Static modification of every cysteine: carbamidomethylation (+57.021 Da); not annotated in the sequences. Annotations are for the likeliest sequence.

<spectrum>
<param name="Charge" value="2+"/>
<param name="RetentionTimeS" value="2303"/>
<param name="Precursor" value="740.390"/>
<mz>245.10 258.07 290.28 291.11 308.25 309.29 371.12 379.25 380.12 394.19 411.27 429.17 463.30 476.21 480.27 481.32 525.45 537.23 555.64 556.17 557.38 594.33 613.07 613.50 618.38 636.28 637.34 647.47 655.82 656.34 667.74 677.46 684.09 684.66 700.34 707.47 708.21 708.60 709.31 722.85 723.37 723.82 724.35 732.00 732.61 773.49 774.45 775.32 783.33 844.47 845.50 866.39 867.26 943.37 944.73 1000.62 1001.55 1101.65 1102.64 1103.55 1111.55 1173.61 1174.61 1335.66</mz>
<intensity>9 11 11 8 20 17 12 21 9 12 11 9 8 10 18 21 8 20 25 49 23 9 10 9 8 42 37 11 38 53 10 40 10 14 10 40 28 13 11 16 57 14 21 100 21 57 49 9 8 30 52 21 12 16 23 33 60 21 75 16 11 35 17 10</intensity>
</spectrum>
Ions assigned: 476.21 (y4); 773.49 (y7 +PAE); 844.47 (y8 +A); 1000.62 (y10 +GV); 1101.65 (y11 +T); 655.82 (y13^2 +HA); 308.25 (b3 +AVH); 379.25 (b4 +A); 480.27 (b5 +T); 537.23 (b6 +G); 636.28 (b7 +V); 707.47 (b8 +A); 290.28 (b3-H2O); 618.38 (b7-H2O); 463.30 (b5-NH3 or y9-H2O^2)
Assignment: AVHATGVAPAESELK
Estimated confidence: 99%
Modifications: none
Calculated mass: 1478.7729 Da
Explained intensity: 25%
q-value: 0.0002
Species: Prymnesium parvum
Order taken from the database: A1-V2, P9-E11, S12-K15

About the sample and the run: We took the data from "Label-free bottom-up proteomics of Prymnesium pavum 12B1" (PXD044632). Species of origin: Prymnesium parvum. Sample details: strain: 12B1; material: lyophilized cell pellet; extract: tryptic peptides (urea/SDS lysate). The enzyme used for digestion was trypsin. Instrument = Orbitrap Fusion; fragmentation = CID. Fragment m/z values are accurate only to about 0.5.